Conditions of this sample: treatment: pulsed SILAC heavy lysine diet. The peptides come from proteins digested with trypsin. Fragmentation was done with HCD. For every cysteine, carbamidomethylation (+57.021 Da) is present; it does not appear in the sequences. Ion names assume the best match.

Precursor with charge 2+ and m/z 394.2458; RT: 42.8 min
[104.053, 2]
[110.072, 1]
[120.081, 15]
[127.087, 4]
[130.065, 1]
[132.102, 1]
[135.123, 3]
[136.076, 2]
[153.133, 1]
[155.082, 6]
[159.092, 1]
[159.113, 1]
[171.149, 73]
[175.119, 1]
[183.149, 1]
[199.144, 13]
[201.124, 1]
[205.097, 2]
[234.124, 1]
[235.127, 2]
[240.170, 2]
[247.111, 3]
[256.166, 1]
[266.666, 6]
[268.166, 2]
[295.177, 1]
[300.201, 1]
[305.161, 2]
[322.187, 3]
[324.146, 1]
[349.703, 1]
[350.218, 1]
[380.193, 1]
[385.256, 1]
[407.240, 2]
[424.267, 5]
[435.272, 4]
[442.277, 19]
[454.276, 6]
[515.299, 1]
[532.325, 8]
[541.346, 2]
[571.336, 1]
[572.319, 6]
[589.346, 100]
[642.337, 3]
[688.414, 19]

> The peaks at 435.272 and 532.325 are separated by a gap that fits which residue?
Observed 97.053, residue mass 97.053, matched to proline (P).

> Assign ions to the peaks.
mz,ion
322.187,y2
435.272,y3
532.325,y4
266.666,y4²⁺
589.346,y5
295.177,y5²⁺
688.414,y6
199.144,b2
256.166,b3
305.161,y2-NH3
515.299,y4-NH3
572.319,y5-NH3
171.149,a2
127.087,internal-GP-CO
155.082,internal-GP
268.166,internal-GPI
424.267,internal-GPIR
120.081,immonium F

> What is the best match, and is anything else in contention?
VVGPIRF [0.99]

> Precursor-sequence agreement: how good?
Calculated m/z 394.2449 implies an error of +2.3 ppm.

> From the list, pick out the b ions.
b2 and b3.

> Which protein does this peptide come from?
Titin (Ttn, A2ASS6), residues 29844 to 29850.